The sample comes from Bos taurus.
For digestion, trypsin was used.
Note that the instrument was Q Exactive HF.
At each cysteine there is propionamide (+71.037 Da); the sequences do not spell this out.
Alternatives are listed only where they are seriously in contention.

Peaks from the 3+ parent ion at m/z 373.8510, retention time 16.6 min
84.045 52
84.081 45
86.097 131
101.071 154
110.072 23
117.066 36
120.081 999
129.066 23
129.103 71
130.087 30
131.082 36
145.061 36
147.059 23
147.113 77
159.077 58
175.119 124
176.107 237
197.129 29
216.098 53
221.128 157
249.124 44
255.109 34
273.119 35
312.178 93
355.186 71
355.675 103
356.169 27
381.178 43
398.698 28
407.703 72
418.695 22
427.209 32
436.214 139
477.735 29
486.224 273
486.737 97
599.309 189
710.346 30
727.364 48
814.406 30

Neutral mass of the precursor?
1118.531 Da, the result of (m/z minus 1.00728) times 3.

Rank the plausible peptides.
FTGSQICHR
How sure: 0.99

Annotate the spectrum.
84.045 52 imm(Q-17)
84.081 45 unknown
86.097 131 imm(L/I)
101.071 154 imm(Q)
110.072 23 imm(H)
117.066 36 internal GS-28
120.081 999 imm(F)
129.066 23 unknown
129.103 71 unknown
130.087 30 unknown
131.082 36 internal TG-28
145.061 36 internal GS
147.059 23 unknown
147.113 77 unknown
159.077 58 internal TG
175.119 124 y(1)
176.107 237 unknown
197.129 29 unknown
216.098 53 internal SQ
221.128 157 a(2)
249.124 44 b(2)
255.109 34 internal GSQ-18
273.119 35 internal GSQ
312.178 93 y(2)
355.186 71 unknown
355.675 103 y(5)-17^2+
356.169 27 unknown
381.178 43 unknown
398.698 28 y(6)-18^2+
407.703 72 y(6)^2+
418.695 22 unknown
427.209 32 y(7)-18^2+
436.214 139 y(7)^2+
477.735 29 y(8)-18^2+
486.224 273 y(3)
486.737 97 y(8)^2+
599.309 189 y(4)
710.346 30 y(5)-17
727.364 48 y(5)
814.406 30 y(6)

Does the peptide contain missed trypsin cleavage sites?
No missed sites.

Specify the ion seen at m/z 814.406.
m/z 814.406: y(6), the last 6 residues (SQICHR), charge 1+.

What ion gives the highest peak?
The peak at m/z 120.081 comes from imm(F), that is, the immonium ion of phenylalanine.